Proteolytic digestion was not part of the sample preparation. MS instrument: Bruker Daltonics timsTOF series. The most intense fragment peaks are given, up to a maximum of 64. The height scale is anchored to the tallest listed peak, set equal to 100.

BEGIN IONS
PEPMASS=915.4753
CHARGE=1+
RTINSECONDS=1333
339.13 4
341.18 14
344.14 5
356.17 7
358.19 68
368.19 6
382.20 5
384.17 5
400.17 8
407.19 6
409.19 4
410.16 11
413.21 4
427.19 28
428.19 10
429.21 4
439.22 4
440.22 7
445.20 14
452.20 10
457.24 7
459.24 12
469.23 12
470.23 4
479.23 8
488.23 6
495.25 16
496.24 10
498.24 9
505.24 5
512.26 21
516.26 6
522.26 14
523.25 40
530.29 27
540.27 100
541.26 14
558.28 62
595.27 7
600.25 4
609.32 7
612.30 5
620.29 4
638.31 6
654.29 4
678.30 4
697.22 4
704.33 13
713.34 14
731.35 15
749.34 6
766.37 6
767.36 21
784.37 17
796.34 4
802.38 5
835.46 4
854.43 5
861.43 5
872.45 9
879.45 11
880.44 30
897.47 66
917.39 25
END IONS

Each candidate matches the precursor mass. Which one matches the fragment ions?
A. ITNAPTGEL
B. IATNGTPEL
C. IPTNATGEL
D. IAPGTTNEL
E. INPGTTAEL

(B)
Matching the b and y ions to the spectrum gives 3 for A, 8 for B, 2 for C, 3 for D and 3 for E.

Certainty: 0.99
Annotation: 358.19: y_3+; 382.20: b_4-H2O+; 439.22: b_5-H2O+; 457.24: b_5+; 459.24: y_4+; 498.24: y_5-H2O+; 516.26: y_5+; 530.29: a_6+; 540.27: b_6-H2O+; 541.26: b_6-NH3+; 558.28: b_6+; 612.30: y_6-H2O+; 638.31: b_7-NH3+; 713.34: y_7-H2O+; 731.35: y_7+; 766.37: b_8-H2O+; 767.36: b_8-NH3+; 784.37: b_8+; 802.38: y_8+; 897.47: precursor-H2O+